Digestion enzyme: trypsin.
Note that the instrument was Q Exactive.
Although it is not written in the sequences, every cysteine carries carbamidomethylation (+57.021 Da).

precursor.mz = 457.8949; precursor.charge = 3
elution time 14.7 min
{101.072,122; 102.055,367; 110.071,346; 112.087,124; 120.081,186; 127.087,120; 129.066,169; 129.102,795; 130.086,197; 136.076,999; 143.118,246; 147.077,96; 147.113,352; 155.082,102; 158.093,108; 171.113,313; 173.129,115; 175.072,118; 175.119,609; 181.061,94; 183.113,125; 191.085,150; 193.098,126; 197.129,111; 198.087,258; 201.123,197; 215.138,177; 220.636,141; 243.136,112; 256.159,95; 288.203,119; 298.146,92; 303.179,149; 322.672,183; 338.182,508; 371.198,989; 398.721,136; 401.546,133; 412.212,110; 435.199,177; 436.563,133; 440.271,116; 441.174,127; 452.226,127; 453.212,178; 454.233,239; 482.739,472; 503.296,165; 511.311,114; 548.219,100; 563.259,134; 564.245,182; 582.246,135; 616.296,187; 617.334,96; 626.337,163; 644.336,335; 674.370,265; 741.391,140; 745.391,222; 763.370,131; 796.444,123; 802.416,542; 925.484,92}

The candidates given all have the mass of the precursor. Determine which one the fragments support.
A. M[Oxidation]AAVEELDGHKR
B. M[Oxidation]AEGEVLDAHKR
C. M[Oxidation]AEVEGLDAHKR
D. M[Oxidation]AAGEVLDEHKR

C, namely M[Oxidation]AEVEGLDAHKR. b and y ions matched in the spectrum: 2 for A, 5 for B, 8 for C and 2 for D.

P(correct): 0.99
Fragment matches: Imm-E 102.055, Imm-H 110.071, Imm-R-NH3 112.087, b(2)-CH4SO 155.082, y(1)-NH3 158.093, y(1) 175.119, a(2) 191.085, y(4)²⁺ 256.159, y(7)²⁺ 398.721, precursor-CH4SO³⁺ 436.563, y(3) 440.271, y(4) 511.311, y(5) 626.337, y(7) 796.444, y(8) 925.484